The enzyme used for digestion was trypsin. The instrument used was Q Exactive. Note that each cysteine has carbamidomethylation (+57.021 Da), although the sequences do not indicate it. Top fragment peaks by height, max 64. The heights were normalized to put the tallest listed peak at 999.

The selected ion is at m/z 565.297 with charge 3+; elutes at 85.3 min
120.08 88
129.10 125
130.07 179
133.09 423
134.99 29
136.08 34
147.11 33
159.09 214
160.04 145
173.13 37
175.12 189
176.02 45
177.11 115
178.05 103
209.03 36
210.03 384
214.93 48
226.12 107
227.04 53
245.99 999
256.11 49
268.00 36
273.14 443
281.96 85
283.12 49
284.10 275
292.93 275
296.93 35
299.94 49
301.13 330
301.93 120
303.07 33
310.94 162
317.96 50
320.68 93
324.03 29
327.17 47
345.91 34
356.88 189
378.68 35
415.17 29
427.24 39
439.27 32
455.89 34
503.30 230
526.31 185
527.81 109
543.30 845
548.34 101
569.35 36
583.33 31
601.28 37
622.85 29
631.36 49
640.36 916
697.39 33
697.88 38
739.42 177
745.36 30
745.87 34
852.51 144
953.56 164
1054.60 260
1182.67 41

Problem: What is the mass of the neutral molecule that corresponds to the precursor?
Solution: A neutral mass of 1692.869 Da follows from (m/z − 1.00728) × 3.

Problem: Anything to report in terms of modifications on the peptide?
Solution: No modification to report.

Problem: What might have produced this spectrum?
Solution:
1) NWNPQTTLVHGGTLR: near certain, 99%

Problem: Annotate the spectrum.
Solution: y1 175.12, y5 503.30, y6 640.36, y6++ 320.68, y7 739.42, y8 852.51, y9 953.56, y10 1054.60, y10++ 527.81, y11 1182.67, y12+++ 427.24, y13++ 697.39, b2 301.13, b3 415.17, y11-NH3++ 583.33, y12-H2O++ 631.36, b2-H2O 283.12, b2-NH3 284.10, a2 273.14, int(PQ) 226.12, int(PQT) 327.17, imm W 159.09